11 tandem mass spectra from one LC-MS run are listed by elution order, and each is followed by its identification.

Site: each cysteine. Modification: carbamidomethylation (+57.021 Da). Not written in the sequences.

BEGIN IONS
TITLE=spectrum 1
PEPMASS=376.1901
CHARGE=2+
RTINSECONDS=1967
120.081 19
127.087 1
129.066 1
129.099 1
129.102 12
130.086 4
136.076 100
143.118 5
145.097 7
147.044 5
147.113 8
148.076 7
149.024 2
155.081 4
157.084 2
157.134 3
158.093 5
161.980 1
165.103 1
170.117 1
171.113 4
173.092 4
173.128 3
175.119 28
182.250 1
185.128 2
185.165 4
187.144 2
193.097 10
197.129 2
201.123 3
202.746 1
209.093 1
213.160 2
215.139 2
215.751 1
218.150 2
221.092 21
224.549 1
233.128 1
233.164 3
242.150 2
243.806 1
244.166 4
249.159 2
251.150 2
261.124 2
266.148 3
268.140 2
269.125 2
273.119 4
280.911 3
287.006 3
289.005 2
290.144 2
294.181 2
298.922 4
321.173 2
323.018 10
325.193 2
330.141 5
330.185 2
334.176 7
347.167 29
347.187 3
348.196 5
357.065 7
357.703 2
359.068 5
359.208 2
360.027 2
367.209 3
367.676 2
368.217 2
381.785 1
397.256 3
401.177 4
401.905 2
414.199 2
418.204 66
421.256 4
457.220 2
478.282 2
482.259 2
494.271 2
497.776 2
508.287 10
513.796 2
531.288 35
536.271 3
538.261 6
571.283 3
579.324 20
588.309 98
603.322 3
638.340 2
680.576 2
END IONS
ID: YGLAGDR
Confidence in the match: 99%
Mods: none; Molecular formula: C32H50N10O11; Precursor mass error: -0.5 ppm; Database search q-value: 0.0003; From protein: Ahp2p (AHP2, A0A1D8PR39); Position in protein: 136-142; Protein's organism: Candida albicans
Peak annotations: 129.066 internal-AG, 136.076 Y immonium, 143.118 internal-GL-CO, 157.134 internal-LA-CO, 158.093 y1-NH3, 171.113 internal-GL, 175.119 y1, 185.128 internal-LA, 193.097 a2, 221.092 b2, 242.150 internal-GLA, 266.148 y5^2+, 273.119 y2-NH3, 290.144 y2, 330.141 y3-NH3, 334.176 b3, 347.167 y3, 367.676 prec-NH3^2+, 401.177 y4-NH3, 418.204 y4, 531.288 y5, 571.283 y6-NH3, 588.309 y6

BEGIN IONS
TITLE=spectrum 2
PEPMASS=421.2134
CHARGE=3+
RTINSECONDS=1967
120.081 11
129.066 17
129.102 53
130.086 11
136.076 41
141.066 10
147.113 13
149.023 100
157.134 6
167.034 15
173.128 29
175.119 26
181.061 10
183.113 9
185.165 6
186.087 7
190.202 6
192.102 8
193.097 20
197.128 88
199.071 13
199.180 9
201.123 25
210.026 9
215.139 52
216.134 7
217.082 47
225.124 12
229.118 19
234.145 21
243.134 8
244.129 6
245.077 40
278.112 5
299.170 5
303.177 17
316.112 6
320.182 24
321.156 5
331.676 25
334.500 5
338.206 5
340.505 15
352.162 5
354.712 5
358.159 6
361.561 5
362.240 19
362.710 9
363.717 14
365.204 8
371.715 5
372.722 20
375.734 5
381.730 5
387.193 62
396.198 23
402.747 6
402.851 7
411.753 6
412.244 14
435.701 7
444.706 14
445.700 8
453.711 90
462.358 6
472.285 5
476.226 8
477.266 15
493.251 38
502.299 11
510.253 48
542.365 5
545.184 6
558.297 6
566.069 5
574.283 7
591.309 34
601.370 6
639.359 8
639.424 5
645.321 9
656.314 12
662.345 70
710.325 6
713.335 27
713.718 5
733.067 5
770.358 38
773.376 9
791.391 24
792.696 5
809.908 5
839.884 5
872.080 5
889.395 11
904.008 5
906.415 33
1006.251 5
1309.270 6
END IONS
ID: ELLDEANDKSK
Confidence in the match: 99%
Mods: none; Molecular formula: C52H88N14O22; Precursor mass error: -1.1 ppm; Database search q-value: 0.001; From protein: Mitochondrial outer membrane protein OM14 C-terminal domain-containing protein (CAALFM_C101490WA, Q5A8Z9); Position in protein: 61-71; Protein's organism: Candida albicans
Peak annotations: 129.102 y1-H2O, 130.086 y1-NH3, 147.113 y1, 215.139 a2, 216.134 y2-H2O, 225.124 b2-H2O, 234.145 y2, 243.134 b2, 316.112 internal-DEA, 331.676 y6^2+, 338.206 b3-H2O, 340.505 y9^3+, 358.159 internal-LDE, 362.240 y3, 387.193 y7-H2O^2+, 396.198 y7^2+, 444.706 y8-H2O^2+, 453.711 y8^2+, 477.266 y4, 510.253 y9^2+, 574.283 y5-NH3, 591.309 y5, 645.321 y6-NH3, 662.345 y6, 773.376 y7-H2O, 791.391 y7, 889.395 y8-NH3, 906.415 y8

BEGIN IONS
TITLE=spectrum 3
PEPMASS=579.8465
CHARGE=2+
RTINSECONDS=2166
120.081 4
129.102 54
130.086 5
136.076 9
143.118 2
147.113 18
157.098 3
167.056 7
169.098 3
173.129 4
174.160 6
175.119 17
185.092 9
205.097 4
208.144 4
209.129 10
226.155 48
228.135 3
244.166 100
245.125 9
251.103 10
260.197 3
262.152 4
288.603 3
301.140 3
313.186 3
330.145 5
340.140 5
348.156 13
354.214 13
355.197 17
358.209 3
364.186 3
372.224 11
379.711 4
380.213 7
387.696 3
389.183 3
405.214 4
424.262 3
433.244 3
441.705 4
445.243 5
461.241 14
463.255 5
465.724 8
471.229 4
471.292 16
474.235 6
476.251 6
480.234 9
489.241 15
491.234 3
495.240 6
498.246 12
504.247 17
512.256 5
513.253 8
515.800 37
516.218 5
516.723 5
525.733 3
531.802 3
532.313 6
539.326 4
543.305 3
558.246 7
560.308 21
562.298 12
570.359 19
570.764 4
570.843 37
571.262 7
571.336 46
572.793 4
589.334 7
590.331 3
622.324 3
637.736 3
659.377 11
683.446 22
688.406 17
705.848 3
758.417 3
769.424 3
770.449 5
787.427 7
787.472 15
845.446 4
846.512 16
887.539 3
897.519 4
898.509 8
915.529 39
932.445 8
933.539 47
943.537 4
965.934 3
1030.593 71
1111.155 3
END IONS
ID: KPSYLVVQPK
Confidence in the match: 99%
Mods: none; Molecular formula: C55H91N13O14; Precursor mass error: -2.1 ppm; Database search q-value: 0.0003; From protein: protein disulfide-isomerase (PDI1, A0A1D8PR99); Position in protein: 222-231; Protein's organism: Candida albicans
Peak annotations: 129.102 y1-H2O, 130.086 y1-NH3, 136.076 Y immonium, 147.113 y1, 157.098 internal-PS-CO, 185.092 internal-PS, 208.144 b2-H2O, 209.129 b2-NH3, 226.155 b2, 228.135 internal-VQ, 244.166 y2, 251.103 internal-SY, 313.186 b3, 330.145 internal-PSY-H2O, 348.156 internal-PSY, 354.214 y3-H2O, 355.197 y3-NH3, 364.186 internal-SYL, 372.224 y3, 461.241 internal-PSYL, 463.255 internal-SYLV, 471.292 y4, 476.251 b4, 515.800 y9^2+, 560.308 internal-PSYLV, 570.359 y5, 570.843 prec-H2O^2+, 571.336 prec-NH3^2+, 589.334 b5, 659.377 internal-PSYLVV, 683.446 y6, 688.406 b6, 770.449 b7-NH3, 787.472 b7, 846.512 y7, 887.539 a8, 897.519 b8-H2O, 898.509 b8-NH3, 915.529 b8, 933.539 y8, 1030.593 y9

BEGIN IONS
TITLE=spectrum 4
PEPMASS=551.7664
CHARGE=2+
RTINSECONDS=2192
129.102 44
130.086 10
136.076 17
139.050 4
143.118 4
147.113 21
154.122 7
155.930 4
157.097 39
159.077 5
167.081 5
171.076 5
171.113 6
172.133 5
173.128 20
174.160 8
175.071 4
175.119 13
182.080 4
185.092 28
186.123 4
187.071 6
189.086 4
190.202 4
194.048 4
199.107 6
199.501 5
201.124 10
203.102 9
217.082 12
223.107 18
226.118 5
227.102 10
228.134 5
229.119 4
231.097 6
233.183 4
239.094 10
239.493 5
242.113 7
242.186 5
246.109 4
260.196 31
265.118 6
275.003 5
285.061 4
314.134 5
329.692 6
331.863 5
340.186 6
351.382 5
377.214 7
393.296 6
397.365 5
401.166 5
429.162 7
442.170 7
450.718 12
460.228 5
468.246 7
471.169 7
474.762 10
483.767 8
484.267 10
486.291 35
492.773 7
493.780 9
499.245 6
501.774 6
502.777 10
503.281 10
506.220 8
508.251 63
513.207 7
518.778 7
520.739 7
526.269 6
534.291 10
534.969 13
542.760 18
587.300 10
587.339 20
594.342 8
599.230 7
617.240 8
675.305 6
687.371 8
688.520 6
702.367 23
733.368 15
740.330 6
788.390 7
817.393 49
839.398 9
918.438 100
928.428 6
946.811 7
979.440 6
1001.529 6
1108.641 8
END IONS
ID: SPTDDTPEIK
Confidence in the match: 99%
Mods: none; Molecular formula: C46H75N11O20; Precursor mass error: -0.7 ppm; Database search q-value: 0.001; From protein: D-arabinono-1,4-lactone oxidase (ALO1, O93852); Position in protein: 94-103; Protein's organism: Candida albicans
Peak annotations: 129.102 y1-H2O, 130.086 y1-NH3, 147.113 y1, 157.097 a2, 167.081 b2-H2O, 171.113 internal-PT-CO, 185.092 b2, 189.086 internal-TD-CO, 199.107 internal-PT, 217.082 internal-TD, 227.102 internal-PE, 242.186 y2-H2O, 260.196 y2, 314.134 internal-PTD, 340.186 internal-PEI, 401.166 b4, 429.162 internal-PTDD, 450.718 y8-H2O^2+, 486.291 y4, 499.245 y9-H2O^2+, 508.251 y9^2+, 542.760 prec-H2O^2+, 587.339 y5, 599.230 b6-H2O, 617.240 b6, 702.367 y6, 817.393 y7, 918.438 y8

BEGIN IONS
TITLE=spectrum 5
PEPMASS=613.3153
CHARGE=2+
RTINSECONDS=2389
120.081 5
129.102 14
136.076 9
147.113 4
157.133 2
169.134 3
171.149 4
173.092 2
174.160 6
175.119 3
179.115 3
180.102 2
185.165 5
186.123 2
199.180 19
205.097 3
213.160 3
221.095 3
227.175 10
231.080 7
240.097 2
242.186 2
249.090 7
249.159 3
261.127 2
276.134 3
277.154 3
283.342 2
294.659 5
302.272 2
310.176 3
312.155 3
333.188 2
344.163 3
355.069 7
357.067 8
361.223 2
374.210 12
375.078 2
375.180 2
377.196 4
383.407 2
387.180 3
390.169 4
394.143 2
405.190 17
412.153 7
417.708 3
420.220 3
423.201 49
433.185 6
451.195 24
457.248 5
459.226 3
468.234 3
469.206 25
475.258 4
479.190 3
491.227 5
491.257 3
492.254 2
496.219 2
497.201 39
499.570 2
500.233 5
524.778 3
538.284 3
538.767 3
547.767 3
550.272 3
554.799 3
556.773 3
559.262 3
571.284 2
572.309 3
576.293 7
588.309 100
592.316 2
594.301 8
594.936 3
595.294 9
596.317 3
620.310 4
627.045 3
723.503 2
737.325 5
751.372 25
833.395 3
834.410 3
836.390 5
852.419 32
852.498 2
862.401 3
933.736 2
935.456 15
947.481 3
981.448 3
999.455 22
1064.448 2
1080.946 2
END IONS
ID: LIM[Oxidation]TYPASTGR
Confidence in the match: 99%
Mods: oxidation on M3; Molecular formula: C53H88N14O17S; Precursor mass error: -1.0 ppm; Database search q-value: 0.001; From protein: Thioredoxin peroxidase (PRX1, Q5A5A0); Position in protein: 166-176; Protein's organism: Candida albicans
Peak annotations: 136.076 Y immonium, 175.119 y1, 199.180 a2, 221.095 internal-M[Oxidation]T-CO, 227.175 b2, 231.080 internal-M[Oxidation]T-H2O, 249.090 internal-M[Oxidation]T, 261.127 internal-IM[Oxidation], 294.659 y6^2+, 333.188 y3, 374.210 b3, 394.143 internal-M[Oxidation]TY-H2O, 412.153 internal-M[Oxidation]TY, 417.708 y8-H2O^2+, 420.220 y4, 457.248 b4-H2O, 468.234 y9-CH4SO^2+, 475.258 b4, 491.227 y9-H2O^2+, 491.257 y5, 500.233 y9^2+, 524.778 y10-CH4SO^2+, 547.767 y10-H2O^2+, 556.773 y10^2+, 571.284 y6-NH3, 588.309 y6, 620.310 b5-H2O, 751.372 y7, 834.410 y8-H2O, 852.419 y8, 935.456 y9-CH4SO, 981.448 y9-H2O, 999.455 y9

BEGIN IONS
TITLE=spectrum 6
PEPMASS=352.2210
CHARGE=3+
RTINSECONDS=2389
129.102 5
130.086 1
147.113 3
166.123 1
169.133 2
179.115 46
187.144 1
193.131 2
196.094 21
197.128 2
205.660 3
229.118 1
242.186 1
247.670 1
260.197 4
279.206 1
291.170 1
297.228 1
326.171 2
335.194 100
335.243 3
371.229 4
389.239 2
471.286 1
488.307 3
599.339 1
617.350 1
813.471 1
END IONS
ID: LKPVEVELK
Confidence in the match: 90%
Mods: none; Molecular formula: C49H87N11O14; Precursor mass error: -2.1 ppm; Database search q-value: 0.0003; From protein: Endoplasmic reticulum vesicle protein 25 (ERV25, Q5A302); Position in protein: 141-149; Protein's organism: Candida albicans
Peak annotations: 129.102 y1-H2O, 130.086 y1-NH3, 147.113 y1, 242.186 b2, 260.197 y2, 371.229 y3-H2O, 389.239 y3, 471.286 y8^2+, 488.307 y4, 599.339 y5-H2O, 617.350 y5, 813.471 y7

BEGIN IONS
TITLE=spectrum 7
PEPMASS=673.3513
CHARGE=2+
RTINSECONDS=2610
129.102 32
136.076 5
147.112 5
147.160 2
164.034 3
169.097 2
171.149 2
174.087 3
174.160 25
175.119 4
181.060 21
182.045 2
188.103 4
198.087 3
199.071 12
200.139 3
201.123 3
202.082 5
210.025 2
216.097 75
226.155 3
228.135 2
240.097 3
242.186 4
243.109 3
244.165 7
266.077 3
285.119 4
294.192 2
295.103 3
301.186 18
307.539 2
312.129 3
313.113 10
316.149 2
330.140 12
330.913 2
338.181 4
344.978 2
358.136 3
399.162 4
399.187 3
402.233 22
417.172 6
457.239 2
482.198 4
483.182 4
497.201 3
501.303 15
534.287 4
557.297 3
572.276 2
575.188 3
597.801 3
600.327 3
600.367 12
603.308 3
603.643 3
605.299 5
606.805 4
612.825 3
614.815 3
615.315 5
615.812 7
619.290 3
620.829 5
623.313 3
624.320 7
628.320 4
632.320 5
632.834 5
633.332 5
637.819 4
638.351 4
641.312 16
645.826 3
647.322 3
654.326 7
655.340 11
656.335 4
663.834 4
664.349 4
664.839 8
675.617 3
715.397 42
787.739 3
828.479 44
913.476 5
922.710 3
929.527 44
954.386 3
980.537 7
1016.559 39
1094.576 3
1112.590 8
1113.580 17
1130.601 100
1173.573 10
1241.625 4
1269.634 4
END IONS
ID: SQNSTLDVVTGPK
Confidence in the match: 99%
Mods: none; Molecular formula: C56H96N16O22; Precursor mass error: -0.3 ppm; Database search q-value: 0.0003; From protein: Vacuolar calcium ion transporter (VCX1, Q59QB4); Position in protein: 243-255; Protein's organism: Candida albicans
Peak annotations: 129.102 y1-H2O, 147.112 y1, 174.087 internal-NS-CO, 188.103 a2, 198.087 b2-H2O, 199.071 b2-NH3, 201.123 internal-VT, 202.082 internal-NS, 216.097 b2, 226.155 y2-H2O, 243.109 internal-QN, 244.165 y2, 301.186 y3, 312.129 b3-H2O, 313.113 b3-NH3, 330.140 b3, 399.162 b4-H2O, 402.233 y4, 417.172 b4, 501.303 y5, 557.297 y11-NH3^2+, 600.367 y6, 620.829 y12-H2O^2+, 664.349 prec-H2O^2+, 664.839 prec-NH3^2+, 715.397 y7, 828.479 y8, 929.527 y9, 1016.559 y10, 1112.590 y11-H2O, 1113.580 y11-NH3, 1130.601 y11, 1241.625 y12-NH3

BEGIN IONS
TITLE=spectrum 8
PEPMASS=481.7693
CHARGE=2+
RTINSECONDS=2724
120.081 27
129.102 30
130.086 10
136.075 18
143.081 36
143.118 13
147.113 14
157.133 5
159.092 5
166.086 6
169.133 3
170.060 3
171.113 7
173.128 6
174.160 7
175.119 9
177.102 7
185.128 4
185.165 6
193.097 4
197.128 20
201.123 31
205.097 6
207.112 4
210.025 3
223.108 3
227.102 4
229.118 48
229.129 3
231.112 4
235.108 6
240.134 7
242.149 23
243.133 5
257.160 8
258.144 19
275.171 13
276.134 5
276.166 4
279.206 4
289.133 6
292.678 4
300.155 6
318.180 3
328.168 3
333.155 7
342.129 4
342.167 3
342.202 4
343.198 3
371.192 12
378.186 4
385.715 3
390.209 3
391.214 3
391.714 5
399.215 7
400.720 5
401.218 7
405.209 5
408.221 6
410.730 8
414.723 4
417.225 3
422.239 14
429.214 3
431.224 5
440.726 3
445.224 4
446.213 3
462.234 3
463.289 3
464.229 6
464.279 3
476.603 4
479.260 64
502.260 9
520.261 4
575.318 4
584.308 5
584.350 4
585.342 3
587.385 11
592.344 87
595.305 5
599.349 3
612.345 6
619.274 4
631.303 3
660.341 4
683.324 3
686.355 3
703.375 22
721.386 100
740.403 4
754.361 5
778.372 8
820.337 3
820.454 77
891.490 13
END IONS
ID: AAVELGFQK
Confidence in the match: 99%
Mods: none; Molecular formula: C44H71N11O13; Precursor mass error: +0.8 ppm; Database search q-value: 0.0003; From protein: NADH-cytochrome b5 reductase 1 (CBR1, Q59P03); Position in protein: 272-280; Protein's organism: Candida albicans
Peak annotations: 120.081 F immonium, 129.102 y1-H2O, 130.086 y1-NH3, 143.081 b2, 143.118 internal-AV-CO, 147.113 y1, 171.113 internal-AV, 177.102 internal-GF-CO, 201.123 internal-VE-CO, 205.097 internal-GF, 229.118 internal-VE, 240.134 y4^2+, 242.149 b3, 243.133 internal-EL, 257.160 y2-H2O, 258.144 y2-NH3, 275.171 y2, 276.134 internal-FQ, 300.155 internal-AVE, 318.180 internal-LGF, 333.155 internal-GFQ, 342.202 internal-VEL, 343.198 a4, 371.192 b4, 405.209 y3-NH3, 410.730 y7^2+, 422.239 y3, 462.234 y4-NH3, 479.260 y4, 575.318 y5-NH3, 592.344 y5, 703.375 y6-H2O, 721.386 y6, 820.454 y7, 891.490 y8

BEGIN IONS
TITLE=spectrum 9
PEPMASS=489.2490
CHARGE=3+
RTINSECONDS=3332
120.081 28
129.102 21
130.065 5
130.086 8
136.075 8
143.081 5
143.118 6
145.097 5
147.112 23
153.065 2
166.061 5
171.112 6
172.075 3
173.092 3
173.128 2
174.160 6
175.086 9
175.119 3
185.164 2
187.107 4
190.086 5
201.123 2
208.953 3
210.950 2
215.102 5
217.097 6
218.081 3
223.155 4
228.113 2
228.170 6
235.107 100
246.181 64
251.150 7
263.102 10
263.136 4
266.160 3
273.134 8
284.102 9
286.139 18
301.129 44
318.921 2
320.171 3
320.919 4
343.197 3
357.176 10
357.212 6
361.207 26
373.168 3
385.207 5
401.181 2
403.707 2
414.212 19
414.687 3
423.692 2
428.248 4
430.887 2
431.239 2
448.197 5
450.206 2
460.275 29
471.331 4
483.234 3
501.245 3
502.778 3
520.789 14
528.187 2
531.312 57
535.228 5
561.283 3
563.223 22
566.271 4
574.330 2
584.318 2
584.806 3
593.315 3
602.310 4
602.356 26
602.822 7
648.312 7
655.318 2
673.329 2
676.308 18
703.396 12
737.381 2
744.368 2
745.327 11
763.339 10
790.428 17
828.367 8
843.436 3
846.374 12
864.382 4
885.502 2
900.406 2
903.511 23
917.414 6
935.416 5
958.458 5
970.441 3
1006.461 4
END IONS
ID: DFYHLSTAAVDVK
Confidence in the match: 99%
Mods: none; Molecular formula: C67H100N16O21; Precursor mass error: +0.2 ppm; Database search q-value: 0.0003; From protein: Mitochondrial outer membrane protein porin (POR1, P83781); Position in protein: 20-32; Protein's organism: Candida albicans
Peak annotations: 120.081 F immonium, 129.102 y1-H2O, 130.086 y1-NH3, 136.075 Y immonium, 143.081 internal-AA, 143.118 internal-AV-CO, 145.097 internal-TA-CO, 147.112 y1, 171.112 internal-AV, 173.092 internal-TA, 173.128 internal-LS-CO, 187.107 internal-VD-CO, 201.123 internal-LS, 215.102 internal-VD, 223.155 internal-HL-CO, 228.170 y2-H2O, 235.107 a2, 246.181 y2, 251.150 internal-HL, 263.102 b2, 266.160 y5^2+, 273.134 internal-YH-CO, 286.139 internal-AVD, 301.129 internal-YH, 343.197 y3-H2O, 357.176 internal-AAVD, 361.207 y3, 373.168 b6-H2O^2+, 385.207 internal-AVDV, 414.212 internal-YHL, 423.692 b7-H2O^2+, 448.197 internal-FYH, 460.275 y4, 501.245 internal-YHLS, 520.789 y10^2+, 531.312 y5, 535.228 a4, 561.283 internal-FYHL, 563.223 b4, 593.315 y11-H2O^2+, 648.312 a5, 676.308 b5, 703.396 y7, 745.327 b6-H2O, 763.339 b6, 790.428 y8, 846.374 b7-H2O, 864.382 b7, 885.502 y9-H2O, 903.511 y9, 917.414 b8-H2O, 935.416 b8, 1006.461 b9

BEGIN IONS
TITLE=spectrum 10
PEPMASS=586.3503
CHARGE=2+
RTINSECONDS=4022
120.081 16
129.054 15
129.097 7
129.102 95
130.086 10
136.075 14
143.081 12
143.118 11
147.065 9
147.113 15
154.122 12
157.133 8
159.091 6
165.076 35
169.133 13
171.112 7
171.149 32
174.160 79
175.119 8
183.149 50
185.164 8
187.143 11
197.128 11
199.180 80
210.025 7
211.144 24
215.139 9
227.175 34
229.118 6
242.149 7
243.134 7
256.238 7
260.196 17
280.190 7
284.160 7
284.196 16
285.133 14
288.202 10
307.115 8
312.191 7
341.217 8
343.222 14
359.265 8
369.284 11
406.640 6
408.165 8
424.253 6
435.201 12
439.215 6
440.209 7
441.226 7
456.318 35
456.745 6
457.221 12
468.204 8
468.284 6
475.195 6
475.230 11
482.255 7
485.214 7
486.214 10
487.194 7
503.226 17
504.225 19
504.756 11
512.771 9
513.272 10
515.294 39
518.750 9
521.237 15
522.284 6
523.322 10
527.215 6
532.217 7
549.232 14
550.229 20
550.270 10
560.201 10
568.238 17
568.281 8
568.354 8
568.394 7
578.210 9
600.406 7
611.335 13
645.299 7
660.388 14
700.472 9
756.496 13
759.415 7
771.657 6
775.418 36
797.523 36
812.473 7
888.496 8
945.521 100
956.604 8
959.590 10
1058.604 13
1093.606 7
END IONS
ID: LLGIDATELVK
Confidence in the match: 98%
Mods: none; Molecular formula: C53H94N12O17; Precursor mass error: +0.0 ppm; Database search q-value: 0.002; From protein: Replication protein A subunit (RFA1, Q5ACX4); Position in protein: 548-558; Protein's organism: Candida albicans
Peak annotations: 129.102 y1-H2O, 130.086 y1-NH3, 147.113 y1, 199.180 a2, 227.175 b2, 284.196 b3, 359.265 y3, 660.388 y6, 775.418 y7, 888.496 y8, 945.521 y9, 1058.604 y10

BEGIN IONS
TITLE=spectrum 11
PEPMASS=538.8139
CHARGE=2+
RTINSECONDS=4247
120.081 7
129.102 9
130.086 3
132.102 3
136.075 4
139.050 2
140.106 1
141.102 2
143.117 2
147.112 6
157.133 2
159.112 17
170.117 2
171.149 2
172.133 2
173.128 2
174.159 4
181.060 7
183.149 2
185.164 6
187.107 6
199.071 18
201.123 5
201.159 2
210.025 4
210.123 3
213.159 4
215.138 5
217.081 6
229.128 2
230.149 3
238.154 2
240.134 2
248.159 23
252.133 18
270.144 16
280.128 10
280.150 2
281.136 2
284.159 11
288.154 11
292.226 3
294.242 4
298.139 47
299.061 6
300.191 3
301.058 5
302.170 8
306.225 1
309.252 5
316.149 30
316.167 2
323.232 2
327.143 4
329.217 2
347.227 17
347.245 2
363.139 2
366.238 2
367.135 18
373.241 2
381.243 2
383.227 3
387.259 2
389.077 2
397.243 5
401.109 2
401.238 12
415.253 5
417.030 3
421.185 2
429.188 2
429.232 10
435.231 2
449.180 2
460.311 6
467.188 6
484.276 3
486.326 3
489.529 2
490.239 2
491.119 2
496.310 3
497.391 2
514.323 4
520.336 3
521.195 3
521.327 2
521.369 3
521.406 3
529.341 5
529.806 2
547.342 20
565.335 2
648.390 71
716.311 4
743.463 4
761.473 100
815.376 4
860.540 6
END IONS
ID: [Acetyl]-SSVITSIVTK
Confidence in the match: 99%
Mods: acetylation on the N-terminus; Molecular formula: C47H85N11O17; Precursor mass error: +0.7 ppm; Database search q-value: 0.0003; From protein: F1F0 ATP synthase subunit g (ATP20, Q59M30); Position in protein: 2-11; Protein's organism: Candida albicans
Peak annotations: 129.102 y1-H2O, 130.086 y1-NH3, 147.112 y1, 159.112 internal-SV-CO, 173.128 internal-SI-CO, 185.164 internal-VI-CO, 187.107 internal-SV, 199.071 b2-H2O, 201.123 internal-SI, 213.159 internal-VI, 215.138 internal-IT, 217.081 b2, 230.149 y2-H2O, 248.159 y2, 284.159 internal-ITS-H2O, 288.154 a3, 298.139 b3-H2O, 300.191 internal-SVI, 302.170 internal-ITS, 316.149 b3, 329.217 y3-H2O, 347.227 y3, 381.243 y7^2+, 401.238 a4, 415.253 internal-ITSI, 429.232 b4, 460.311 y4, 529.806 prec-H2O^2+, 547.342 y5, 648.390 y6, 743.463 y7-H2O, 761.473 y7, 860.540 y8

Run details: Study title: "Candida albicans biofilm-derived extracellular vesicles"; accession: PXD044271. Sample organism: Candida albicans. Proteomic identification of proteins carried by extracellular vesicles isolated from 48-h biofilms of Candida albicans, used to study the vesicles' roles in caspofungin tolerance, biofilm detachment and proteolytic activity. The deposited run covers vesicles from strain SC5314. Conditions of this sample: strain: SC5314; material: biofilm-derived extracellular vesicles; medium: RPMI 1640 with HEPES; time: 48 h biofilm growth. Cleavage enzyme: trypsin. Run on Q Exactive HF.